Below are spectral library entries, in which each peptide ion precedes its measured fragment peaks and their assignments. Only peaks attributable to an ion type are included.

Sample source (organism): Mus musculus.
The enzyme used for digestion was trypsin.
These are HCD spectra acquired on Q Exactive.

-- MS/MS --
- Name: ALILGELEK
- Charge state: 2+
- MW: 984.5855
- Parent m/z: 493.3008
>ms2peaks
130.086; I=11.41 <y1-NH3> | 147.113; I=22.89 <y1> |
157.134; I=97.07 <a2> | 171.113; I=5.57 <int(LG)> |
185.129; I=66.46 <b2> | 187.071; I=8.62 <int(GE)> |
199.181; I=32.74 <int(LI-CO)> | 225.122; I=4.62 <int(EL-H2O)> |
227.175; I=13.07 <int(LI)> | 243.135; I=11.59 <int(EL)> |
258.145; I=14.69 <y2-H2O> | 276.155; I=17.59 <y2> |
298.212; I=22.20 <b3> | 300.156; I=24.79 <int(LGE)> |
389.241; I=18.97 <y3> | 413.240; I=12.96 <int(ILGE)> |
429.199; I=9.58 <int(GELE)> | 575.305; I=97.12 <y5> |
688.389; I=100.00 <y6> | 801.473; I=77.39 <y7>
Match probability: 0.99

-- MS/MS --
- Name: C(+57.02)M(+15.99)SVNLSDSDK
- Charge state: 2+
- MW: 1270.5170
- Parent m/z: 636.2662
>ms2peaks
130.086; I=5.89 <y1-NH3> | 133.043; I=18.81 <a1> |
147.113; I=9.80 <y1> | 159.113; I=2.91 <int(SV-CO)> |
187.108; I=2.32 <int(SV)> | 244.075; I=18.80 <b2-CH4SO> |
262.140; I=9.67 <y2> | 301.150; I=4.10 <int(SVN)> |
308.073; I=36.33 <b2> | 331.107; I=8.56 <b3-CH4SO> |
349.172; I=25.68 <y3> | 377.094; I=11.30 <b3-H2O> |
395.103; I=13.77 <b3> | 405.128; I=2.39 <int(SDSD)> |
414.236; I=2.75 <int(SVNL)> | 464.200; I=13.89 <y4> |
466.179; I=2.85 <a4> | 476.163; I=11.66 <b4-H2O> |
494.177; I=5.10 <b4> | 533.225; I=3.41 <y5-H2O> |
551.231; I=43.70 <y5> | 604.271; I=11.36 <precursor-CH4SO^2+> |
627.261; I=26.29 <precursor-H2O^2+> | 664.315; I=21.00 <y6> |
704.280; I=2.73 <b6-NH3> | 760.351; I=2.88 <y7-H2O> |
761.332; I=10.80 <y7-NH3> | 778.358; I=71.73 <y7> |
877.427; I=24.76 <y8> | 946.448; I=10.55 <y9-H2O> |
964.459; I=100.00 <y9> | 1047.502; I=5.98 <y10-CH4SO> |
1111.491; I=6.02 <y10>
Match probability: 0.99

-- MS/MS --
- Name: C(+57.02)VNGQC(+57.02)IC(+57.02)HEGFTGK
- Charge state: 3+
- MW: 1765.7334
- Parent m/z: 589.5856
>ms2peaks
130.086; I=5.64 <y1-NH3> | 133.043; I=25.63 <a1> |
147.113; I=6.16 <y1> | 172.072; I=3.37 <int(NG)> |
186.087; I=3.68 <int(GQ)> | 186.123; I=3.66 <y2-H2O> |
204.134; I=13.32 <y2> | 232.111; I=100.00 <a2> |
260.106; I=13.24 <b2> | 298.097; I=2.05 <int(C(+57.02)H)> |
300.129; I=7.56 <int(NGQ)> | 305.182; I=10.41 <y3> |
374.150; I=2.42 <b3> | 452.253; I=1.99 <y4> |
460.160; I=3.05 <int(NGQC(+57.02))> | 468.208; I=1.92 <y8^2+> |
509.272; I=8.33 <y5> | 604.762; I=3.18 <y10^2+> |
620.305; I=1.99 <y6-H2O> | 638.314; I=6.44 <y6> |
660.278; I=2.90 <y11-NH3^2+> | 697.303; I=4.04 <y12^2+> |
745.813; I=3.54 <y13-NH3^2+> | 754.322; I=5.40 <y13^2+> |
775.373; I=11.27 <y7> | 935.403; I=14.67 <y8> |
1048.491; I=6.23 <y9> | 1190.499; I=1.55 <y10-H2O> |
1208.517; I=9.55 <y10>
Match probability: 0.99

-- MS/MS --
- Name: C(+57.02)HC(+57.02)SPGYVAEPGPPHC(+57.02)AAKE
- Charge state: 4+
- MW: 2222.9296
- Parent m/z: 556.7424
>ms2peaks
133.043; I=7.53 <a1> | 136.076; I=100.00 <imm(Y)> |
143.118; I=22.89 <int(VA-CO)> | 148.061; I=13.42 <y1> |
155.082; I=42.82 <int(PG)> | 171.113; I=21.81 <int(VA)> |
173.092; I=21.84 <int(AE-CO)> | 200.140; I=8.26 <int(AK)> |
201.087; I=26.73 <int(AE)> | 276.156; I=24.99 <y2> |
298.097; I=30.08 <b2> | 300.157; I=5.92 <int(VAE)> |
347.195; I=6.21 <y3> | 350.122; I=5.89 <b6^2+> |
418.230; I=6.89 <y4> | 431.654; I=12.72 <b7^2+> |
455.218; I=20.01 <y8^2+> | 458.129; I=19.57 <b3> |
481.189; I=9.51 <b8^2+> | 483.730; I=6.64 <y9^2+> |
486.249; I=13.26 <int(PGPPH)> | 532.254; I=49.93 <y10^2+> |
545.162; I=22.63 <b4> | 578.265; I=12.48 <y5> |
587.772; I=6.56 <y11-H2O^2+> | 634.282; I=10.94 <int(PPHC(+57.02)AA)> |
699.237; I=58.79 <b6> | 715.324; I=11.60 <y6> |
812.371; I=22.45 <y7> | 834.307; I=15.81 <a7> |
844.291; I=5.74 <b7-H2O> | 862.300; I=77.88 <b7> |
909.430; I=20.43 <y8> | 961.374; I=14.83 <b8> |
966.448; I=18.30 <y9> | 1063.504; I=20.37 <y10>
Match probability: 0.99